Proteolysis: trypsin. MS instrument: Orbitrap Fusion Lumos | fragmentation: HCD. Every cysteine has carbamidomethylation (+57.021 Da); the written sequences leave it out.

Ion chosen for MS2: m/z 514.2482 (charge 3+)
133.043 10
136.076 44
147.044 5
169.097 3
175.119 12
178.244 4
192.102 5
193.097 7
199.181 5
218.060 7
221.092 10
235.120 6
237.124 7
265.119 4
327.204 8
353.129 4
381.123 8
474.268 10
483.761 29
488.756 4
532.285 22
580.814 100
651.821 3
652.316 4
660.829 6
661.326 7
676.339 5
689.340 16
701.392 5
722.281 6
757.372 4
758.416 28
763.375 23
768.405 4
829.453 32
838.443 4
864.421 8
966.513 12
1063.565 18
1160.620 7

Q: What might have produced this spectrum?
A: YGCPPHAGGGIGLER, probability 99%

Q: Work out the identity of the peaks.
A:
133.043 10 immonium C(cam)
136.076 44 immonium Y
147.044 5 ?
169.097 3 ?
175.119 12 y1
178.244 4 ?
192.102 5 ?
193.097 7 a2
199.181 5 ?
218.060 7 internal GC
221.092 10 b2
235.120 6 internal PH
237.124 7 ?
265.119 4 ?
327.204 8 ?
353.129 4 a3
381.123 8 b3
474.268 10 y4
483.761 29 y10^2+
488.756 4 ?
532.285 22 y11^2+
580.814 100 y12^2+
651.821 3 y13-H2O^2+
652.316 4 y13-NH3^2+
660.829 6 y13^2+
661.326 7 y13^2+ iso1
676.339 5 ?
689.340 16 y14^2+
701.392 5 y7
722.281 6 ?
757.372 4 ?
758.416 28 y8
763.375 23 ?
768.405 4 ?
829.453 32 y9
838.443 4 ?
864.421 8 ?
966.513 12 y10
1063.565 18 y11
1160.620 7 y12

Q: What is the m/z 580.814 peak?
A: m/z 580.814: y12^2+, the last 12 residues (PPHAGGGIGLER), charge 2+.

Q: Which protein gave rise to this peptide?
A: Aspartate--tRNA ligase, cytoplasmic (dars-1, Q03577), residues 491 to 505.

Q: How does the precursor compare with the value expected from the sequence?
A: The mass error is -1.6 ppm, as the calculated m/z is 514.2490.